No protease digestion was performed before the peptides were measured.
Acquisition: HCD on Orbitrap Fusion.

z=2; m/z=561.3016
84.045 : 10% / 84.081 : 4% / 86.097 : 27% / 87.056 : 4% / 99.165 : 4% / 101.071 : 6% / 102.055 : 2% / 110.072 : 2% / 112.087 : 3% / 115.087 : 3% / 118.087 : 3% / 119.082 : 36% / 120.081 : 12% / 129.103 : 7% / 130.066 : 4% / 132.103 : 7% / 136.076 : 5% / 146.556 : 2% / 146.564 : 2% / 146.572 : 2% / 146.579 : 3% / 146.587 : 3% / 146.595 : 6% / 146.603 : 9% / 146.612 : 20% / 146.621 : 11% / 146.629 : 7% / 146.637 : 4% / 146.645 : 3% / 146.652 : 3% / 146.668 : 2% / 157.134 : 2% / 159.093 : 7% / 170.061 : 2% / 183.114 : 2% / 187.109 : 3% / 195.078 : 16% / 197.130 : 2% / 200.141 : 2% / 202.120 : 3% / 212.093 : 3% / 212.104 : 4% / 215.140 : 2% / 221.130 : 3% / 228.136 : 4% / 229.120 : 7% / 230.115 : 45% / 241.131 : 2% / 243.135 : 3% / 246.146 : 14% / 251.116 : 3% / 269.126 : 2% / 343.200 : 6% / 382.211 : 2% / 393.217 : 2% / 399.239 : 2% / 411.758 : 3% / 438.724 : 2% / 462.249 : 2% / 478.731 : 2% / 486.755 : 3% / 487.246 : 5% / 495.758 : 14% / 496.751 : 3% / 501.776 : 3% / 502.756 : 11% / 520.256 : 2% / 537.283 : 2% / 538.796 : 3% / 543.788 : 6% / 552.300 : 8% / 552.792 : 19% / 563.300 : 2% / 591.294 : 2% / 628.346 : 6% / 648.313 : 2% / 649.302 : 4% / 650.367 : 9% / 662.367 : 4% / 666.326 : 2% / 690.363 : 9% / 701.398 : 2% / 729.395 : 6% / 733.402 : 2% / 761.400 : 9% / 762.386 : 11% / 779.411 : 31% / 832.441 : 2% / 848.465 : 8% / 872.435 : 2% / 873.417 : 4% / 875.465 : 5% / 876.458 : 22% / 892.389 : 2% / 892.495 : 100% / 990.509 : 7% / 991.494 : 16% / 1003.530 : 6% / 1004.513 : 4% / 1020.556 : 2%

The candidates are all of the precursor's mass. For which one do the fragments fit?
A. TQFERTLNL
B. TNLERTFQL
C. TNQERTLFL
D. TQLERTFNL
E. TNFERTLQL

Chosen: D (TQLERTFNL). Series b and y, matched ions: 9 for A, 4 for B, 4 for C, 14 for D and 5 for E.

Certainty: 99%
Annotated peaks: {"imm E-H2O": 84.045, "imm L/I": 86.097, "imm N": 87.056, "imm Q": 101.071, "imm E": 102.055, "imm R-NH3": 112.087, "imm F": 120.081, "y1": 132.103, "a2": 202.120, "b2-H2O": 212.104, "int(LE-CO)": 215.140, "y2-H2O": 228.136, "y2-NH3": 229.120, "b2": 230.115, "int(LE)": 243.135, "y2": 246.146, "b3": 343.200, "y3": 393.217, "int(LER)": 399.239, "b8-H2O(2+)": 486.755, "b8-NH3(2+)": 487.246, "b8(2+)": 495.758, "y8-H2O(2+)": 501.776, "p-H2O(2+)": 552.300, "p-NH3(2+)": 552.792, "b5": 628.346, "y5": 650.367, "a6": 701.398, "b6": 729.395, "y6-H2O": 761.400, "y6-NH3": 762.386, "y6": 779.411, "a7": 848.465, "y7-NH3": 875.465, "b7": 876.458, "y7": 892.495, "b8": 990.509, "y8-NH3": 1003.530, "y8": 1020.556}